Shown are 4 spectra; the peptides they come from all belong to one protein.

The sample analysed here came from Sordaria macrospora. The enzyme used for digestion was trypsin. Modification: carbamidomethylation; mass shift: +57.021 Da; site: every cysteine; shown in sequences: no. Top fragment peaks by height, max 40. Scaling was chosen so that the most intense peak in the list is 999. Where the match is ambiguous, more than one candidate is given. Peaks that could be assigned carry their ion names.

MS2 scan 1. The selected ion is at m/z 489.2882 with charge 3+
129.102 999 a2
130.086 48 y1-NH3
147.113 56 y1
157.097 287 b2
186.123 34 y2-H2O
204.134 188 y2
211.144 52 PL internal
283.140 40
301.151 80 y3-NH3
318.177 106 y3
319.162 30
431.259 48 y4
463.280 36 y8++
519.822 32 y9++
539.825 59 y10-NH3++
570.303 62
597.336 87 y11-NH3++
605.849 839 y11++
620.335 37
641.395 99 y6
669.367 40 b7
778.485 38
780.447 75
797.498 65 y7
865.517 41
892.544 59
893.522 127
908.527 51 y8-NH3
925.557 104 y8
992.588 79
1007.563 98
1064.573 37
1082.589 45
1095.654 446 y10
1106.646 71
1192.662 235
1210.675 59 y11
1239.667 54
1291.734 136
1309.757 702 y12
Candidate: GVVN[+0.9840]GIQRPLLNGK
Estimated probability: 98%
Alternatives: -

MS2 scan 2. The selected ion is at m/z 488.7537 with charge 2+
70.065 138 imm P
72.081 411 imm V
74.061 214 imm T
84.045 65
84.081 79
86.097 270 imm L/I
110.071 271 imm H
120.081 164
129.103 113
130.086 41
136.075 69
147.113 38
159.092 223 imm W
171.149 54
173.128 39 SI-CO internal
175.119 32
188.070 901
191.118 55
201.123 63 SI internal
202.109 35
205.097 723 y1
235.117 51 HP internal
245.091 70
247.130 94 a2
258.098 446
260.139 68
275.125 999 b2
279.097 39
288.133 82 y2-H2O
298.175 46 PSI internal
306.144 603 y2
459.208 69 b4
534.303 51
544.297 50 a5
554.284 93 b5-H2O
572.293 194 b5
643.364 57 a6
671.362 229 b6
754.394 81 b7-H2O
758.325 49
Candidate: HHPSIVTW
Estimated probability: 99%
Alternatives: -

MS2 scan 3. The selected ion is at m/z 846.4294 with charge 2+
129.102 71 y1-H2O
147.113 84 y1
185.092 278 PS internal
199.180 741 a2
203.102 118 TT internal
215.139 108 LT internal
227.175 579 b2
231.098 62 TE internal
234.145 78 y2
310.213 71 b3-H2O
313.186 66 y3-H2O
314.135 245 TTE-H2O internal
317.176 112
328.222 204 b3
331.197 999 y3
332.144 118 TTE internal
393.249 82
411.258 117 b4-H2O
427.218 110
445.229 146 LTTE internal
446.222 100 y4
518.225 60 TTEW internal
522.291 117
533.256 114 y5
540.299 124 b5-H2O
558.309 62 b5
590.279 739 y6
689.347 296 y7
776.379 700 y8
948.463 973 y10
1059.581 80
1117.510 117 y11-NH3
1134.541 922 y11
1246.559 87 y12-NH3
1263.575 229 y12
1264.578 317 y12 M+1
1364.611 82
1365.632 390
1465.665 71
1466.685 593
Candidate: LLTTEWTASVGSDPSK
Estimated probability: 99%
Alternatives: -

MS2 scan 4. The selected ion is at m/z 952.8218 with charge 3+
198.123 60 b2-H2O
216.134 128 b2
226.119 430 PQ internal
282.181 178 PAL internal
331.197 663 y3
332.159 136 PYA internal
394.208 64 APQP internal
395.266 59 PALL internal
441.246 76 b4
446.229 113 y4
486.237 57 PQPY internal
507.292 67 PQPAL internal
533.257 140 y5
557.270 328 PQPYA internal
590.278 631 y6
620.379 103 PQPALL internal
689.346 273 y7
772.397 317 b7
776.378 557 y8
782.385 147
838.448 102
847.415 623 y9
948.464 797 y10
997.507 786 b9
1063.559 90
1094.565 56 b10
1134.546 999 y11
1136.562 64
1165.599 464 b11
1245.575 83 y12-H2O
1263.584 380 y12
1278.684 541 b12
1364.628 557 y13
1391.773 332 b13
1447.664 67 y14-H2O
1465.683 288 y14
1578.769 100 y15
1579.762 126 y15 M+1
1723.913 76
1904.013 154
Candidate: SKPQPYAPQPALLTTEWTASVGSDPSK
Estimated probability: 99%
Alternatives: -

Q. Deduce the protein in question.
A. Glycoside hydrolase family 2 protein (SMACR_00262, A0A8S9A1G0).

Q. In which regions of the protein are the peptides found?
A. SKPQPYAPQPALLTTEWTASVGSDPSK (48-74), LLTTEWTASVGSDPSK (59-74), GVVNGIQRPLLNGK (378-391), HHPSIVTW (493-500).

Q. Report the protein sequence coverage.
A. Residue count: 49 covered of 686 total (7%).